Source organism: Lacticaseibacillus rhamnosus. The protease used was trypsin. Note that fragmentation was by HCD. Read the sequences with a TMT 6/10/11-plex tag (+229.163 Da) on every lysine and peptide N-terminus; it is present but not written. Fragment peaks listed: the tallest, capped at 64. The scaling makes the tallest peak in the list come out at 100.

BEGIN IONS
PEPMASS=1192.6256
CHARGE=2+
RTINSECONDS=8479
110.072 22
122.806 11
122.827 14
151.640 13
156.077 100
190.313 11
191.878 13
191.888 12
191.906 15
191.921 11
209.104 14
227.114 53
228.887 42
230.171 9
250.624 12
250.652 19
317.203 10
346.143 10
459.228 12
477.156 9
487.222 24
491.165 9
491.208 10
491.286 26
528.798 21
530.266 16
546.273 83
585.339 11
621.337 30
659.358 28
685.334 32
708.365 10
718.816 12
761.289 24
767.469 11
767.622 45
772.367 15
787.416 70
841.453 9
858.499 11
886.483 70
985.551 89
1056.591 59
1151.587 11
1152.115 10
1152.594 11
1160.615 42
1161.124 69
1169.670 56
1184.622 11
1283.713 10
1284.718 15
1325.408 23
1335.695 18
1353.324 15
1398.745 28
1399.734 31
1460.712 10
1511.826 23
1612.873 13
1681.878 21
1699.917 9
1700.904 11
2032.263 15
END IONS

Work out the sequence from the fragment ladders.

Precursor at m/z 1192.6256 and 2+, hence neutral mass 2383.237 Da.

The y-ion series, read from the C-terminus, with a start of 19.018 (water plus a proton):
y1 156.077: +137.059 = H
y2 227.114: +71.037 = A
y ion 685.334: +458.220 = a gap (residues unknown)
y ion 772.367: +87.033 = S
MH+ - last y ion: 1611.88 = a gap (residues unknown)

b ions in order from the N-terminus, measured from a proton (1.007):
b1 317.203: +316.196 = S with the terminal +229.16
b3 546.273: +229.070 = a mass that would fit D + N
b4 659.358: +113.085 = L/I
b5 787.416: +128.058 = Q
b6 886.483: +99.067 = V
b7 985.551: +99.068 = V
b8 1056.591: +71.040 = A
b9 1169.670: +113.079 = L/I
b10 1283.713: +114.043 = N
b11 1398.745: +115.032 = D
b12 1511.826: +113.081 = L/I
b13 1612.873: +101.047 = T
b14 1699.917: +87.044 = S

Result: S<229.070>LQVVALNDLTS<458.220>AH, incomplete where a mass is shown. Any L could be I.

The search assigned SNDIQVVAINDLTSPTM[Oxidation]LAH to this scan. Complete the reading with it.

ND weighs 229.070, for the gap of 229.070.
PTM[Oxidation]L weighs 458.220, for the gap of 458.220.
The peptide's calculated mass is 2383.226 Da.

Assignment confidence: 98%
Peak assignments: H immonium at 110.07 | y1 at 156.08 | y2-18 at 209.10 | y2 at 227.11 | whole tag at 230.17 | b1 at 317.20 | int PTM[Oxidation] at 346.14 | int PTM[Oxidation]L at 459.23 | int PTM[Oxidation]LA at 530.27 | b3 at 546.27 | y6-64 at 621.34 | b4 at 659.36 | y6 at 685.33 | y7-64 at 708.37 | y7 at 772.37 | b5 at 787.42 | b6 at 886.48 | b7 at 985.55 | b8 at 1056.59 | p-64^2 at 1160.62 | p-64^2 M+1 at 1161.12 | b9 at 1169.67 | b10 at 1283.71 | b10 M+1 at 1284.72 | y13-64 at 1335.70 | b11 at 1398.75 | b12 at 1511.83 | b13 at 1612.87 | b14 at 1699.92